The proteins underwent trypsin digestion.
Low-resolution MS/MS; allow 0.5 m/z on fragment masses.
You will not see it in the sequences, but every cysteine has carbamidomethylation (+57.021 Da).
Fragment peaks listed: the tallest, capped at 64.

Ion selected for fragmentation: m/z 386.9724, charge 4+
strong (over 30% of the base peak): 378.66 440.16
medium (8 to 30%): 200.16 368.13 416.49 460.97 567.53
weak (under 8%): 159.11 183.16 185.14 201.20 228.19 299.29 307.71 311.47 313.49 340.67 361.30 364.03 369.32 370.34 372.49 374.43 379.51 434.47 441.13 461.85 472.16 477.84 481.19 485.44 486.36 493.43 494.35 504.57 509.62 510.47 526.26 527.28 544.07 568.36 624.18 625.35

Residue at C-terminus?
Lysine, written K.

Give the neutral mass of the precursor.
The neutral mass is 1543.860 Da, from (m/z − 1.00728) × 4.

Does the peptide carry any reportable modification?
No reportable modification.

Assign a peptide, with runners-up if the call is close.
{"NLAINVWIHHLSK": "99%"}

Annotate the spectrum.
y6²⁺ = 368.13, y7²⁺ = 460.97, y8²⁺ = 510.47, y9²⁺ = 567.53, y9³⁺ = 378.66, y10³⁺ = 416.49, y11³⁺ = 440.16, b2 = 228.19, b3 = 299.29, b5 = 526.26, b6 = 625.35, a2 = 200.16, b5+i = 527.28

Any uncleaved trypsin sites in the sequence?
Missed sites: 0.

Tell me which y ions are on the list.
y6, y7, y8, y9, y10 and y11.

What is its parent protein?
Uncharacterized protein (A0A8W8IC03), residues 259 to 271.

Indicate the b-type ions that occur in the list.
b2, b3, b5 and b6.